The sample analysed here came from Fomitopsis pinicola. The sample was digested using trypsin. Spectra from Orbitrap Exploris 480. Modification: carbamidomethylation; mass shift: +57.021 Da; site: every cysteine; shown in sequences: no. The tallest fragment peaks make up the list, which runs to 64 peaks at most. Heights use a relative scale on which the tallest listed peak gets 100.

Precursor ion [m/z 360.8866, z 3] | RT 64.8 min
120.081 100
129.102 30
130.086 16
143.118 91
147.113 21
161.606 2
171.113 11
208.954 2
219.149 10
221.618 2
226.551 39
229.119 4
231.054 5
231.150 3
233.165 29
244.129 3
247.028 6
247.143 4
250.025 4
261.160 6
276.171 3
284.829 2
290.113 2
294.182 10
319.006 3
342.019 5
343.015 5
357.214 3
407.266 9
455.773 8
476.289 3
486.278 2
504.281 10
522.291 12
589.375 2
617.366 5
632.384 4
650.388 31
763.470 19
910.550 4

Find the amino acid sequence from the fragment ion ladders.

The neutral mass calculated from the precursor m/z 360.8866 and charge 3+ is 1079.638 Da.

Start at 19.018 (water plus a proton) and follow the y series from the C-terminus:
y1 147.113: +128.095 = K
y2 294.182: +147.069 = F
y3 407.266: +113.084 = L/I
y4 522.291: +115.025 = D
y5 650.388: +128.097 = K
y6 763.470: +113.082 = L/I
y7 910.550: +147.080 = F
Subtracting the last y ion from MH+: 170.10 = tentatively A + V, or G + L/I, order unknown

Putting the steps together: <170.10>FLKDLFK. This is not a full sequence. L stands for leucine or isoleucine, which have the same mass.

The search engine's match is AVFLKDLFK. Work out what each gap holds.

AV weighs 170.106, for the gap of 170.10.
The whole peptide comes to 1079.638 Da, against 1079.638 measured.

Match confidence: 0.99
Fragment matches: imm. F (120.081) | a2 (143.118) | y5 (650.388) | y1-H2O (129.102) | FL-CO internal (233.165) | y1 (147.113) | y6 (763.470) | y1-NH3 (130.086) | y4 (522.291) | b2 (171.113) | y4-H2O (504.281) | y2 (294.182) | VF-CO internal (219.149) | y3 (407.266) | y7^2 (455.773) | FL internal (261.160) | y7 (910.550) | y5-H2O (632.384) | DL internal (229.119) | VF internal (247.143) | LKD internal (357.214) | KD internal (244.129) | y2-H2O (276.171)